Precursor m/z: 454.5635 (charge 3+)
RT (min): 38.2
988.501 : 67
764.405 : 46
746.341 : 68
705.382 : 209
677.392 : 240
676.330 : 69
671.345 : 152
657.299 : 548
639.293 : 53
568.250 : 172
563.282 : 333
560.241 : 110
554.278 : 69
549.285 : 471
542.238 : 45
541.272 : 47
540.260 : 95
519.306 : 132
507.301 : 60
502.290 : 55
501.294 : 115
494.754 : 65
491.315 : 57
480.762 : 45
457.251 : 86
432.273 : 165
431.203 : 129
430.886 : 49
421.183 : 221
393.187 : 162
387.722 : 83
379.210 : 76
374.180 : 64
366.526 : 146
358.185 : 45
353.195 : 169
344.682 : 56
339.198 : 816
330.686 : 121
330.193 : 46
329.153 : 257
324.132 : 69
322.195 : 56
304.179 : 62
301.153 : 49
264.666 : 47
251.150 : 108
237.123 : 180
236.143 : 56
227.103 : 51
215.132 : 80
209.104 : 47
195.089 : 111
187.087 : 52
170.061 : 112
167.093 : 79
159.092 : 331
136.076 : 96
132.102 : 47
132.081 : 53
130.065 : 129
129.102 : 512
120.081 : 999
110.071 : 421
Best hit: RFKSWPEGHFA [very high, 99%]
Modified residues: none; Theoretical neutral mass: 1360.6677 Da; Matched intensity: 62%; Cleavages seen: 8 of 10; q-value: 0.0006; Order taken from the database: R1-F2, F10-A11
What each peak is: immonium H = 110.07; immonium F = 120.08; immonium W = 159.09; internal GH-CO = 167.09; internal GH = 195.09; internal PE = 227.10; y2 = 237.12; b4-H2O²⁺ = 251.15; b2 = 304.18; internal EGH = 324.13; y6²⁺ = 329.15; b5-NH3²⁺ = 344.68; b5²⁺ = 353.20; y3 = 374.18; internal PEGH = 421.18; y4 = 431.20; b3 = 432.27; b8²⁺ = 494.75; b4-H2O = 501.29; b4 = 519.31; y5-H2O = 542.24; internal FKSW = 549.29; b9-H2O²⁺ = 554.28; y5 = 560.24; b9²⁺ = 563.28; internal PEGHF = 568.25; y6-H2O = 639.29; y6 = 657.30; a5 = 677.39; b5 = 705.38; b8 = 988.50

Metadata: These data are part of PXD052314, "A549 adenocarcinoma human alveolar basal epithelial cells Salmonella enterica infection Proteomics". Organisms in this study: Escherichia coli and Homo sapiens. There was no protease digestion in this experiment. Instrument: Orbitrap Exploris 480 (fragmentation by HCD).